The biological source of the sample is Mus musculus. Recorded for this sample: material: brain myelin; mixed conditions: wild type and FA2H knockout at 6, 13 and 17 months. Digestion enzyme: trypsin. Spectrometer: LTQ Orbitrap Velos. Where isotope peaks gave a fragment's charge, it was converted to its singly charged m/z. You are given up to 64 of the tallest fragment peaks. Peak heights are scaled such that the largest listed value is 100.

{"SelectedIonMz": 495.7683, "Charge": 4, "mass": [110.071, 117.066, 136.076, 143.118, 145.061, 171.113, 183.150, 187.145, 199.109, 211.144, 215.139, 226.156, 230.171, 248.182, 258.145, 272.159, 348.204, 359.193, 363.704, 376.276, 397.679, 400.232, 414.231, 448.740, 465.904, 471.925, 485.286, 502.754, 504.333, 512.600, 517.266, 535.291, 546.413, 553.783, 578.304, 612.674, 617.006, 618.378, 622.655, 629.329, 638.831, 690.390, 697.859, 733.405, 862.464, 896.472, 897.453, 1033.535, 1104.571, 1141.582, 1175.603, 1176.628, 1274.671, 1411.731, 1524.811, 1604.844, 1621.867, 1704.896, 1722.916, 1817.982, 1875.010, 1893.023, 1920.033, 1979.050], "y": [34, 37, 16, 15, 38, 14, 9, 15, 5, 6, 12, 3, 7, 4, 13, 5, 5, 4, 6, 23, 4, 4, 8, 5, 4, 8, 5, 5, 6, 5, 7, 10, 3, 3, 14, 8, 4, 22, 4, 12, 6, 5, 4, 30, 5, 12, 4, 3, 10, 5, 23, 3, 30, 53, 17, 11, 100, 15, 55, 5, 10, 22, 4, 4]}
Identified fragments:
376.276 → y1
504.333 → y2
618.378 → y3
733.405 → y4
896.472 → y5
448.740 → y5^2+
1033.535 → y6
517.266 → y6^2+
1104.571 → y7
1175.603 → y8
1274.671 → y9
1411.731 → y10
1524.811 → y11
1621.867 → y12
1722.916 → y13
612.674 → y14^3+
1893.023 → y15
145.061 → b2
258.145 → b3
359.193 → b4
629.329 → y9-NH3^2+
697.859 → y10-NH3^2+
1604.844 → y12-NH3
1704.896 → y13-H2O
1817.982 → y14-H2O
1875.010 → y15-H2O
117.066 → a2
143.118 → int. GL-CO
171.113 → int. GL
183.150 → int. PL-CO
187.145 → int. LT-CO
199.109 → int. TP
211.144 → int. PL
215.139 → int. LT
272.159 → int. GLT
348.204 → int. PLH
110.071 → imm. H
136.076 → imm. Y
230.171 → cleaved tag
Candidate peptides:
* SGLTPLHVAAHYDNQK(+229.16), probability 0.99
Modified residues: a TMT 6/10/11-plex tag on K16
Precursor error: +0.7 ppm
Bond coverage: 15 of 15
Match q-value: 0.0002